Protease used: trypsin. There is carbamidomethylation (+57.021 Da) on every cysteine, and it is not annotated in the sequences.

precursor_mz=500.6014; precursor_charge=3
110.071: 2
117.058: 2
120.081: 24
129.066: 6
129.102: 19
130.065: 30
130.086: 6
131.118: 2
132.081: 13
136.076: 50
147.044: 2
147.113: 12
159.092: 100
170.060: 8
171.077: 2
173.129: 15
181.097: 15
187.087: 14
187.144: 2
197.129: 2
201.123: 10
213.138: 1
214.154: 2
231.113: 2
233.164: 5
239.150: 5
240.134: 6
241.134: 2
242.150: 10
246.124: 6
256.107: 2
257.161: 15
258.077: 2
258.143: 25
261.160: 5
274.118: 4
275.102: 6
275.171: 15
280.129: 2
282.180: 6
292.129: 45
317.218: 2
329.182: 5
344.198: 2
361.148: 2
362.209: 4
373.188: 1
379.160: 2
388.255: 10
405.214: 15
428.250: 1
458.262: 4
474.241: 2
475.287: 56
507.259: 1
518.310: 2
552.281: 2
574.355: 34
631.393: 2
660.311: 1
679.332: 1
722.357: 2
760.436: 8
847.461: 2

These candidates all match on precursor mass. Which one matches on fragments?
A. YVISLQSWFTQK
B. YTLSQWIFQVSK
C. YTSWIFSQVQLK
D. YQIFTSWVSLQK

D, namely YQIFTSWVSLQK.

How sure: very high
Interpreted peaks:
- 120.081: F immonium
- 129.102: y1-H2O
- 130.086: y1-NH3
- 136.076: Y immonium
- 147.113: y1
- 159.092: W immonium
- 173.129: int(SL-CO)
- 201.123: int(SL)
- 214.154: int(QI-CO)
- 233.164: int(IF-CO)
- 242.150: int(QI)
- 257.161: y2-H2O
- 258.143: y2-NH3
- 261.160: int(IF)
- 274.118: b2-H2O
- 275.102: b2-NH3
- 275.171: y2
- 292.129: b2
- 329.182: int(SLQ)
- 344.198: int(IFT-H2O)
- 362.209: int(IFT)
- 373.188: int(SWV)
- 388.255: y3
- 405.214: b3
- 428.250: int(VSLQ)
- 458.262: y4-NH3
- 475.287: y4
- 552.281: b4
- 574.355: y5
- 722.357: b6-H2O
- 760.436: y6
- 847.461: y7